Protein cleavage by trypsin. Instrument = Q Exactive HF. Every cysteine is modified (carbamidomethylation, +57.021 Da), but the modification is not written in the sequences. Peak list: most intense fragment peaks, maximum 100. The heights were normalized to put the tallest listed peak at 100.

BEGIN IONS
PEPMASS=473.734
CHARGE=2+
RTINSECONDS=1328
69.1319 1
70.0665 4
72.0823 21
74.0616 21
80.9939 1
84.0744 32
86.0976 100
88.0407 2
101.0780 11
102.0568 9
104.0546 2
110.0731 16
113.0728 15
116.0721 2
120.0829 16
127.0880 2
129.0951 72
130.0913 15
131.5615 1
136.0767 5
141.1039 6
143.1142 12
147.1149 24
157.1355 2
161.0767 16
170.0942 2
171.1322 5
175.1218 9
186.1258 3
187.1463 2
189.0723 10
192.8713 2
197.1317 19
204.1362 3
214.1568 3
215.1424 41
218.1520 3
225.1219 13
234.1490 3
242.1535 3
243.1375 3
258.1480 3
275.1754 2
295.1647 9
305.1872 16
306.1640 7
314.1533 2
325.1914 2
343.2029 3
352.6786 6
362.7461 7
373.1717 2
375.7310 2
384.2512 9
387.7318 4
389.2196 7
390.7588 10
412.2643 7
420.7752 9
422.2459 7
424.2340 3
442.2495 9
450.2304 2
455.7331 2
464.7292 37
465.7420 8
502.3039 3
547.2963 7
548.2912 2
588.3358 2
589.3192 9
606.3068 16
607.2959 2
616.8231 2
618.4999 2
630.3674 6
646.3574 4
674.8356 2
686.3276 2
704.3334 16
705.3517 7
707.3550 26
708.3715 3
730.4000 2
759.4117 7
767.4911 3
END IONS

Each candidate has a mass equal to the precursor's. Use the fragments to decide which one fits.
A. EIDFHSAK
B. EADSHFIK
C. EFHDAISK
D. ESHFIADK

EIDFHSAK, listed as A.

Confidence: secure
Annotation:
y1+ +K 147.1149
y2+ +A 218.1520
y3+ +S 305.1872
y4+ +H 442.2495
y5+ +F 589.3192
y5++ 295.1647
y6++ +D 352.6786
b2+ +EI 243.1375
y4-H2O+ 424.2340
y6-H2O+ 686.3276
b2-H2O+ 225.1219
a1+ 102.0568
a2+ 215.1424
precursor-H2O++ 464.7292
L/I immonium 86.0976
D immonium 88.0407
H immonium 110.0731
F immonium 120.0829